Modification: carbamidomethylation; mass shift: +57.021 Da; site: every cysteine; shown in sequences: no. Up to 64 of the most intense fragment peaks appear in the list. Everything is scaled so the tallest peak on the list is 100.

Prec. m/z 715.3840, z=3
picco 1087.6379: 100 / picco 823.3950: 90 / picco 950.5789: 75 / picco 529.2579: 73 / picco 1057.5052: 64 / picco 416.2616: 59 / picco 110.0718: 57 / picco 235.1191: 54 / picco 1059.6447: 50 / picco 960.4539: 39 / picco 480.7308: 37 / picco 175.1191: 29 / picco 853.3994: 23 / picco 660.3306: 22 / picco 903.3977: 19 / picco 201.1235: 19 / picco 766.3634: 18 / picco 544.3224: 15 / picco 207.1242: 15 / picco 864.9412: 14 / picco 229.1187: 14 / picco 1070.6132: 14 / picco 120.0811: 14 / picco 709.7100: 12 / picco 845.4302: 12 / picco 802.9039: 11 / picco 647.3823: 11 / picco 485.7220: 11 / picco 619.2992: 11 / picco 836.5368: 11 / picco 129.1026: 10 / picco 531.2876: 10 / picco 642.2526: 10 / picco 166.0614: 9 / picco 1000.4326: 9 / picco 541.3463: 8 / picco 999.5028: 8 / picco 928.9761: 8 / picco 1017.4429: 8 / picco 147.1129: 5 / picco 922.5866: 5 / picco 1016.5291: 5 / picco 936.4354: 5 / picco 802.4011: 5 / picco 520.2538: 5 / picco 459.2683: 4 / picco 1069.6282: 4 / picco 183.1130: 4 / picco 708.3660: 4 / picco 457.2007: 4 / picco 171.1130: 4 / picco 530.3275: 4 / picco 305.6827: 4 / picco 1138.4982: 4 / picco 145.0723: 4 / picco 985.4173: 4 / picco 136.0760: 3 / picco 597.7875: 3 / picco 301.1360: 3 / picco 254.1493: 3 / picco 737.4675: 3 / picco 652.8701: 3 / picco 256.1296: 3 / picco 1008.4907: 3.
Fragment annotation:
  175.1191 y1
  416.2616 y4
  531.2876 y5
  660.3306 y6
  823.3950 y7
  960.4539 y8
  480.7308 y8 2+
  1057.5052 y9
  529.2579 y9 2+
  597.7875 y10 2+
  802.4011 y14 2+
  201.1235 b2
  541.3463 b5
  737.4675 b7
  836.5368 b8
  950.5789 b9
  1087.6379 b10
  544.3224 b10 2+
  864.9412 b15 2+
  928.9761 b17 2+
  520.2538 y9-H2O 2+
  183.1130 b2-H2O
  254.1493 b3-H2O
  1069.6282 b10-H2O
  1070.6132 b10-NH3
  652.8701 b12-NH3 2+
  922.5866 a9
  1059.6447 a10
  709.7100 prec-NH3 3+
  171.1130 GL internal
  207.1242 HP-CO internal
  235.1191 HP internal
  642.2526 PHYED internal
  110.0718 imm. H
  136.0760 imm. Y
Suggested sequence: LSALRPVVNHPHYEDAGLR
Certainty: very strong
PTMs: none; Chemical formula: C95H150N30O27; Calculated monoisotopic mass: 2143.1287 Da; Share of listed intensity explained: 79%; Cleavages seen: 13 of 18; Observed mass: 2143.130 Da; Order taken from the database: L1-S2, A3-R5, P6-V7, A16-G17

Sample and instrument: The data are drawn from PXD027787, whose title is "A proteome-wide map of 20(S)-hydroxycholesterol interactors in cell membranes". The sample was prepared from Mus musculus. Biotinylated probe pulldowns from NIH3T3 cell lysates; on-bead reduction, alkylation and trypsin digestion; C18 stage-tip desalting; TMT6/TMT10 labelling or label-free; Orbitrap Eclipse with real-time search and Q Exactive HF. Protease: trypsin. For these spectra the fragmentation method was HCD.